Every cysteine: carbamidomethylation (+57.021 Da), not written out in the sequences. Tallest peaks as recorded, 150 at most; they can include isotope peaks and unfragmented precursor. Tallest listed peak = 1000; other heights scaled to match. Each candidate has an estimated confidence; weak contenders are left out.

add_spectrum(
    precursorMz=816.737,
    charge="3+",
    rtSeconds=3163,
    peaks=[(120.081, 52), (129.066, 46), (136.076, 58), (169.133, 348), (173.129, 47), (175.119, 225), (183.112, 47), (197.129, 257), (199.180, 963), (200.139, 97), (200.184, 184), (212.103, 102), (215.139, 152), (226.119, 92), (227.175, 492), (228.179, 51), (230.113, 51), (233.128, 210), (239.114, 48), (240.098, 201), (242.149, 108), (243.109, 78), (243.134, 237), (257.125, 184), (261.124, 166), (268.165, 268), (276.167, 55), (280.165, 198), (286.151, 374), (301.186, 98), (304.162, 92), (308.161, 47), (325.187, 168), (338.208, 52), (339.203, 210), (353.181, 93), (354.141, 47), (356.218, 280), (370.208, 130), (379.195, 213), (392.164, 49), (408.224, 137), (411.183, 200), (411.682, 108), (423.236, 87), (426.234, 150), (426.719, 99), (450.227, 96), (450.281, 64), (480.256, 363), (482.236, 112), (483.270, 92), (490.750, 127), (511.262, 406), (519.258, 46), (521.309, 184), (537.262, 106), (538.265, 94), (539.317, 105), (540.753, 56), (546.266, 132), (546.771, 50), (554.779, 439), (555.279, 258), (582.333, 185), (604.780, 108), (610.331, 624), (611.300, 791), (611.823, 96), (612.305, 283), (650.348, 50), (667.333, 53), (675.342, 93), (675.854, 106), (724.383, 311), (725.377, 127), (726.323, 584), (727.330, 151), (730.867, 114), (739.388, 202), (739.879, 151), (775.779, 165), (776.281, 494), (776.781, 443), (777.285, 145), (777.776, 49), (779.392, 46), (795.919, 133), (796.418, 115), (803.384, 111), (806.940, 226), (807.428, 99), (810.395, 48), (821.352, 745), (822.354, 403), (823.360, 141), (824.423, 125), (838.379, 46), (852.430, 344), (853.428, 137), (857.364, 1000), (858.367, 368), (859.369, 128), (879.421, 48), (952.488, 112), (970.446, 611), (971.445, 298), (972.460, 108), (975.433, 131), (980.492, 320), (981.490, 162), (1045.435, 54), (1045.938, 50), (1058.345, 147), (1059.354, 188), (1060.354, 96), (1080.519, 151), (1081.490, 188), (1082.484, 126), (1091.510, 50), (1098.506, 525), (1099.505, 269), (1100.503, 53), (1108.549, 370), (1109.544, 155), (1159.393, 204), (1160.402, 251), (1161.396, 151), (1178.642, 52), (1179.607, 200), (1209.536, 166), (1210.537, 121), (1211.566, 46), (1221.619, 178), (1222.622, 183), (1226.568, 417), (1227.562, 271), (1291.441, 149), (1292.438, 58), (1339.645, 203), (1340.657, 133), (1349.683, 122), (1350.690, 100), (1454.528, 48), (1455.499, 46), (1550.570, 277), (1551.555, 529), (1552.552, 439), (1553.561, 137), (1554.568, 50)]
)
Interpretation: REPQVNQQQLQQLMDMGFTR as its M+1 isotope [90%]
Modifications: none
Organism: Homo sapiens
Neutral mass: 2447.189 Da (M+1 peak)
Peak identities:
mz,ion
175.119,y1
276.167,y2
423.236,y3
480.256,y4
611.300,y5
726.323,y6
857.364,y7
970.446,y8
1098.506,y9
1226.568,y10
1339.645,y11
286.151,b2
511.262,b4
610.331,b5
852.430,b7
426.719,b7²⁺
980.492,b8
490.750,b8²⁺
1108.549,b9
554.779,b9²⁺
1221.619,b10
1349.683,b11
675.342,b11²⁺
795.919,b13²⁺
1081.490,y9-NH3
540.753,y9-H2O²⁺
1209.536,y10-NH3
604.780,y10-H2O²⁺
482.236,b8-NH3²⁺
1091.510,b9-NH3
546.266,b9-NH3²⁺
730.867,b12-NH3²⁺
483.270,a4
582.333,a5
226.119,PQ internal
242.149,QL internal
243.109,NQ internal
257.125,QQ internal
325.187,PQV internal
370.208,QQL internal
120.081,imm(F)
546.771,b9-NH3²⁺ iso1
555.279,b9²⁺ iso1
612.305,y5 iso1
727.330,y6 iso1
796.418,b13²⁺ iso1
853.428,b7 iso1
858.367,y7 iso1
859.369,y7 iso2
971.445,y8 iso1
981.490,b8 iso1
1082.484,y9-NH3 iso1
1099.505,y9 iso1
1100.503,y9 iso2
1109.544,b9 iso1
1210.537,y10-NH3 iso1
1222.622,b10 iso1
1227.562,y10 iso1
1340.657,y11 iso1
1350.690,b11 iso1

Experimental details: The sample analysed here came from Homo sapiens. The sample was digested using trypsin. Spectra were acquired by HCD fragmentation.